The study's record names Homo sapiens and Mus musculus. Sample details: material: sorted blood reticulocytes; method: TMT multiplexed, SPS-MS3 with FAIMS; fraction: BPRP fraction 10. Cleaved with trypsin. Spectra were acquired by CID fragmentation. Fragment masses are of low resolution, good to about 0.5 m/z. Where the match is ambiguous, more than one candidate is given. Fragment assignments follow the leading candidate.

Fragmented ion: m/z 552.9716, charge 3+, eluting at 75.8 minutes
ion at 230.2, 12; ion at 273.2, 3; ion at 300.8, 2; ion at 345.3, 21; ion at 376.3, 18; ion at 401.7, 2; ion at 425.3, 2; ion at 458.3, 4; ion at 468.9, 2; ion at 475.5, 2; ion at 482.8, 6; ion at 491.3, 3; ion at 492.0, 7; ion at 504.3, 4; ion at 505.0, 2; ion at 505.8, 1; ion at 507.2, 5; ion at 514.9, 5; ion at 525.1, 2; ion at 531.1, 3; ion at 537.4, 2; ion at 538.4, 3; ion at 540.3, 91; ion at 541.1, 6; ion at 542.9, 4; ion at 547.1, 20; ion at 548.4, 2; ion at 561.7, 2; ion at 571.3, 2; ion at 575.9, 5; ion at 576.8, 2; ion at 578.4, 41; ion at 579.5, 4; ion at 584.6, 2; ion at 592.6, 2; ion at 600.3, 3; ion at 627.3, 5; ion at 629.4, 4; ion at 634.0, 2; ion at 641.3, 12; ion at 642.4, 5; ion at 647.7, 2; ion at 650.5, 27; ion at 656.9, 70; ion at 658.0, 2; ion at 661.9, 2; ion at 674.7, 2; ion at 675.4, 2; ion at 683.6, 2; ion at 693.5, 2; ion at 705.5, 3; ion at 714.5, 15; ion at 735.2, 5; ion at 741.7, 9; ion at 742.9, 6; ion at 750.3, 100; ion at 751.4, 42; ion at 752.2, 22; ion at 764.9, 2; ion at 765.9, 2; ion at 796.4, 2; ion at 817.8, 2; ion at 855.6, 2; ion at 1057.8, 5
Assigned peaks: {"376.3": "y1", "507.2": "y2", "578.4": "y3", "401.7": "y5^2+", "514.9": "y7^2+", "600.3": "y9^2+", "656.9": "y10^2+", "345.3": "b1", "629.4": "b4", "855.6": "b6", "540.3": "b8^2+", "575.9": "b9^2+", "641.3": "b10^2+", "714.5": "a5", "547.1": "precursor-18^3+", "579.5": "y3 isotope"}
Proposed sequence: [+229.1629]-DIGNIISDAMK[+229.1629] + a sodium ion in place of a proton (+21.982 Da) (site open)
How sure: 0.90
Taxon: Mus musculus | Observed mass: 1655.893 Da